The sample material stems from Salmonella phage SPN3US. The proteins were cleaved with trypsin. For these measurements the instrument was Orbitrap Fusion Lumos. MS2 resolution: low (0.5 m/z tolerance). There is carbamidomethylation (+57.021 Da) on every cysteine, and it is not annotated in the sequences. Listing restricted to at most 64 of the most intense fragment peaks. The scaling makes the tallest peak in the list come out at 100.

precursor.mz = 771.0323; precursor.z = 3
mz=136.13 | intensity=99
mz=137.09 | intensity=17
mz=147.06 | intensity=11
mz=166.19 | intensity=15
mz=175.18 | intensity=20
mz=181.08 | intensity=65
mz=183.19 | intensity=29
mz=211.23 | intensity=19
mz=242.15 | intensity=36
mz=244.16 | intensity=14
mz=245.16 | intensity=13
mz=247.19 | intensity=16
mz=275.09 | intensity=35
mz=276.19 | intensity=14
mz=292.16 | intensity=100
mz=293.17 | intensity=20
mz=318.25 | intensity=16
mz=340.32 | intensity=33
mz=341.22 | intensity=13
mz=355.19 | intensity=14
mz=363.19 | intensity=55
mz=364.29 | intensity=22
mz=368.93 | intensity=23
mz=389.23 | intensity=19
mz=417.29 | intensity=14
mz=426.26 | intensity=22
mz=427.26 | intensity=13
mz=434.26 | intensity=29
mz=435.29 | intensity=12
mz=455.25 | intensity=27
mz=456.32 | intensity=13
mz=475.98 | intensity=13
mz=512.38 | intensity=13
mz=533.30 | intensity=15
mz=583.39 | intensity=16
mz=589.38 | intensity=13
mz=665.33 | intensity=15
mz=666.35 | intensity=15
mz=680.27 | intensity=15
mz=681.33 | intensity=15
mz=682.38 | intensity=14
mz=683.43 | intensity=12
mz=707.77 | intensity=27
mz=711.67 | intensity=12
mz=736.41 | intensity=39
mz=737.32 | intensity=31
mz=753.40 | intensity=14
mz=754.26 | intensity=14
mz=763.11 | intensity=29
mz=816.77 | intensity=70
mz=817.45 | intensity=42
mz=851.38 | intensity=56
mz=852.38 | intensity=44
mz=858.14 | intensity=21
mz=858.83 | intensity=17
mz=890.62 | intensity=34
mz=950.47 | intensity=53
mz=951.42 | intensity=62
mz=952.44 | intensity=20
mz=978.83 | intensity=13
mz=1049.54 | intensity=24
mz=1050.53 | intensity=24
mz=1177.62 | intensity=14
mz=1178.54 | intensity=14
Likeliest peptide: not identified
Neutral mass: 2310.075 Da